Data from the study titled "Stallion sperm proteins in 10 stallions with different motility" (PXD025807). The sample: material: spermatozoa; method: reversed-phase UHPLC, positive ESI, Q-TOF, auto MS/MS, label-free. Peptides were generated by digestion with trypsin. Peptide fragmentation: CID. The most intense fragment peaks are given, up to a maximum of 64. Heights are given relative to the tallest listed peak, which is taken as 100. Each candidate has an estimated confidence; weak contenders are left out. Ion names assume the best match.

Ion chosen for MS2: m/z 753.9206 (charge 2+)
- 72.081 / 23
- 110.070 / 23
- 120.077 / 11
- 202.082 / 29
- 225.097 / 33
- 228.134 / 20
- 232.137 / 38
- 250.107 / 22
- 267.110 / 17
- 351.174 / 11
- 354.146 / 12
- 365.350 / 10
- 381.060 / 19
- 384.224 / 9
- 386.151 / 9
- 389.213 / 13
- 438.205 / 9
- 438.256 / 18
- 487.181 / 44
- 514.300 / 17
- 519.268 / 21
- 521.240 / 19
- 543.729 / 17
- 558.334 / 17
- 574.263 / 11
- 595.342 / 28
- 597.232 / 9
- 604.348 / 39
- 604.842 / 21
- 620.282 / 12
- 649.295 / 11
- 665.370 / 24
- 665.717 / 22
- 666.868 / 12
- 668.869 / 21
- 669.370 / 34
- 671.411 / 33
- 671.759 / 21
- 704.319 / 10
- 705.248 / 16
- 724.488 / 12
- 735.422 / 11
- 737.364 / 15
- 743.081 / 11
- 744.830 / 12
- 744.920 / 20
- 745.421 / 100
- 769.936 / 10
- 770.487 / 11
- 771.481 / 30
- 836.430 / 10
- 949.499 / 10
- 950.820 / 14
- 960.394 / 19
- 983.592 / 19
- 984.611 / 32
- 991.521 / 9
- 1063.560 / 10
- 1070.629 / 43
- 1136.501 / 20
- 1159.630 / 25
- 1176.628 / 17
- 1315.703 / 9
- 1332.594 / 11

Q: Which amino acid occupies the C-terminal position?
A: The residue is arginine (R).

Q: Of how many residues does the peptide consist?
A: Length: 14 residues.

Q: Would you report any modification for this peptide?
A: No, nothing to report.

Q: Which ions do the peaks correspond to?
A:
y2 +GR: 232.137
y5 +NLV: 558.334
y6 +I: 671.411
y7 +V: 770.487
y9 +NV: 983.592
y10 +S: 1070.629
y11^2 +H: 604.348
y12^2 +E: 668.869
b7: 737.364
b8 +V: 836.430
b9 +I: 949.499
b10 +N: 1063.560
b11 +L: 1176.628
b13^2 +VG: 666.868
y11-18^2: 595.342
b6-18: 620.282
b11-17: 1159.630
b13-17: 1315.703
parent-18^2: 744.920
parent-17^2: 745.421
internal SN: 202.082
internal HS: 225.097
internal IN: 228.134
internal EH: 267.110
internal NLVG: 384.224
immonium V: 72.081
immonium H: 110.070
y12^2 isotope: 669.370

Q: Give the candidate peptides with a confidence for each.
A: AVEHSNVVINLVGR - near certain

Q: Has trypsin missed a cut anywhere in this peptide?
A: No, none.

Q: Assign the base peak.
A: Ion: parent-17^2. m/z: 745.421. Corresponds to the whole peptide after loss of ammonia.

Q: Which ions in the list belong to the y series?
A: y2, y5, y6, y7, y9, y10, y11 and y12.

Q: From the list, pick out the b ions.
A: b7, b8, b9, b10, b11 and b13.